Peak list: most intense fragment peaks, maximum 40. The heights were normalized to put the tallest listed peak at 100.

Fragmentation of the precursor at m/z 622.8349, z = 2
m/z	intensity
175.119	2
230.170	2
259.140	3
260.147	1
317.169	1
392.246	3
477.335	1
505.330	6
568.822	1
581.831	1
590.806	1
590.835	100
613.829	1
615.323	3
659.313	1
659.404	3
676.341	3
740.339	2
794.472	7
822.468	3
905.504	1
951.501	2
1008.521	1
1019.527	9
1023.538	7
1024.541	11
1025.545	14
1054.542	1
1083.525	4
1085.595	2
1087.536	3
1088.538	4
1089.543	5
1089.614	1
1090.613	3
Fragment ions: {"y1": 175.119, "y2-NH3": 259.140, "b1": 392.246, "a2": 477.335, "b2": 505.330, "precursor-CH4SO(2+)": 590.835, "precursor-H2O(2+)": 613.829, "b4": 659.404, "y6-CH4SO": 676.341, "y6": 740.339, "a5": 794.472, "b5": 822.468, "b6-CH4SO": 905.504, "b6-H2O": 951.501}
Candidate peptides:
  (tmtpro)-SLPGYM(ox)TR, probability 90%
Modifications: a TMTpro tag on the N-terminus and oxidation on M6
Theoretical neutral mass: 1243.6555 Da
Error: -0.2 ppm
Intensity explained: 64%
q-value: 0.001
Source protein: Isocitrate dehydrogenase [NAD] subunit beta, mitochondrial (IDH3B, O43837)
Measured neutral mass: 1243.655 Da
Order not shown by the fragments: P3-G4, M6-T7

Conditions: Sample source (organism): Homo sapiens. Sample details: strain: GSC456; material: glioblastoma stem cells; health: glioblastoma; fraction: 04. Digestion: trypsin. Run on Orbitrap Fusion Lumos, fragmented with HCD.